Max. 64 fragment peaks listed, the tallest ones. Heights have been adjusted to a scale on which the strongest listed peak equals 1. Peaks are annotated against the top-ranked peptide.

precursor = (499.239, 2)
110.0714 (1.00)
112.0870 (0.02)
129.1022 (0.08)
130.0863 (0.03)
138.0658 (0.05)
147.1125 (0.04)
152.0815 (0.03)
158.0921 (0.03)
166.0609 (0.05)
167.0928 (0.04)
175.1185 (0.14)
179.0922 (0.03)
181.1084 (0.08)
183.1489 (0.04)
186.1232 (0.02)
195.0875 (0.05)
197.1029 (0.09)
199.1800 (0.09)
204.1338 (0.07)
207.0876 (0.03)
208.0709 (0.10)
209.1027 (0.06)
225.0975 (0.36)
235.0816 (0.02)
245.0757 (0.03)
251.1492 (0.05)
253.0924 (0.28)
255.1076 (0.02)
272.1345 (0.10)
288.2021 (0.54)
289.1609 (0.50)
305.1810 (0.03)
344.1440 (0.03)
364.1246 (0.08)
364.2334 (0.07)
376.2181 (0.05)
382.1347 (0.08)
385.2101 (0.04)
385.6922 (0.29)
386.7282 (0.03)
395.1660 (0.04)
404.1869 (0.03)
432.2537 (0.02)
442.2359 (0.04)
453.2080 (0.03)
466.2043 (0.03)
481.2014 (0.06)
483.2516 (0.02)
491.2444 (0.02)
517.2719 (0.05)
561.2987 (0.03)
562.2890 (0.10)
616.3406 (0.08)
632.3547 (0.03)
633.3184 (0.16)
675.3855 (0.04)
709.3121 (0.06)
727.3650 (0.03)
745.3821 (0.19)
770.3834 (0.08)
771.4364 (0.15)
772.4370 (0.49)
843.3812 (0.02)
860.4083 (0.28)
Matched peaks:
| m/z | ion |
|---|---|
| 110.0714 | Imm-H |
| 112.0870 | Imm-R-NH3 |
| 158.0921 | y1-NH3 |
| 175.1185 | y1 |
| 225.0975 | a2 |
| 235.0816 | b2-H2O |
| 245.0757 | internal-DE |
| 253.0924 | b2 |
| 272.1345 | y2-NH3 |
| 289.1609 | y2 |
| 344.1440 | internal-DEV |
| 364.1246 | b3-H2O |
| 382.1347 | b3 |
| 404.1869 | y3 |
| 453.2080 | a4 |
| 481.2014 | b4 |
| 517.2719 | y4 |
| 616.3406 | y5 |
| 709.3121 | b6 |
| 727.3650 | y6-H2O |
| 745.3821 | y6 |
| 843.3812 | y7-NH3 |
| 860.4083 | y7 |
Best hit: HDEVLDNR
Estimated confidence: 0.99
Competing matches: n/a
Elemental formula: C40H64N14O16
Theoretical neutral mass: 996.4625 Da
Share of listed intensity explained: 51%
Bonds covered: 7 of 7
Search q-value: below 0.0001
Neutral mass: 996.463 Da
Order not fixed by the main ion series: none

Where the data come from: Digested with trypsin. Which instrument and fragmentation? Q Exactive and HCD.